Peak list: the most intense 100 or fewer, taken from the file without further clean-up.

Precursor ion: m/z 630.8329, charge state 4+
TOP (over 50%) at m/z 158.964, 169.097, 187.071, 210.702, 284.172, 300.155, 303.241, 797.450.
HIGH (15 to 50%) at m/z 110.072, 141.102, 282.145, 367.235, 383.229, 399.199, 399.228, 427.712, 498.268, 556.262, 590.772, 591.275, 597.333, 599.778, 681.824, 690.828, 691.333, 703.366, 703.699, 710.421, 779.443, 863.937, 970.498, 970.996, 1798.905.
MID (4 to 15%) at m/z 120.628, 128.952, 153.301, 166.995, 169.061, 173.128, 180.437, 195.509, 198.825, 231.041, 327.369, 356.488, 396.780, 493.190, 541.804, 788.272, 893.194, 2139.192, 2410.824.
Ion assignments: 300.155 (b3), 797.450 (y7), 284.172 (y2), 187.071 (b2), 597.333 (y5), 703.366 (y20³⁺), 703.699 (y20³⁺ iso1), 498.268 (y4), 383.229 (internal-IPAT), 710.421 (y6), 779.443 (y7-H2O), 970.996 (y18²⁺ iso1), 399.199 (y3), 970.498 (y18²⁺), 110.072 (imm H), 399.228 (y7²⁺), 282.145 (b3-H2O), 169.061 (b2-H2O)
Candidate sequences: {"EGLIPATLYGHNGAESISLVVDHK": 0.90}
Chemical formula: C112H178N30O36; Precursor mass error: +0.2 ppm; Explained intensity: 43%; Bonds covered: 10 of 23; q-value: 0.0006; Species: Synechocystis sp.; Precursor neutral mass: 2519.302 Da; Order not shown by the fragments: E1-G2, P5-A6, T7-I17, H23-K24

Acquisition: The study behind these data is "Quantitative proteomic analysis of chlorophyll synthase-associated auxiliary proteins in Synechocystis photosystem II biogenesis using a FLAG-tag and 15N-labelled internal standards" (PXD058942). The sample was prepared from Synechocystis sp. PCC 6803. The study examines how chlorophyll synthase (ChlG) associates with Ycf39 and the high-light-inducible proteins HliC and HliD during photosystem II biogenesis in Synechocystis. FLAG-tagged ChlG complexes were pulled down from thylakoid membranes and quantified by mass spectrometry against 15N-labelled artificial protein standards. The deposited runs are two replicate pulldowns from the HliC knock-out strain after a shift to high light. Thylakoid membranes solubilized with dodecyl-maltoside and glycol-diosgenin; anti-FLAG immunoaffinity purification of FLAG-ChlG; eluate spiked with 15N-labelled concatenated peptide standard; Lys-C/trypsin digestion; LC-MS/MS on Q Exactive HF. Recorded for this sample: strain: FLAG-ChlG/ΔchlG/ΔhliC; genotype: FLAG-tagged ChlG, chlG deletion, hliC knockout; material: thylakoid membranes; treatment: high light (300 µmol photons m-2 s-1); time: 2 h high light; medium: BG11; extract: anti-FLAG pulldown of FLAG-ChlG complexes. Proteins were cut into peptides with trypsin. Acquisition instrument: Q Exactive HF.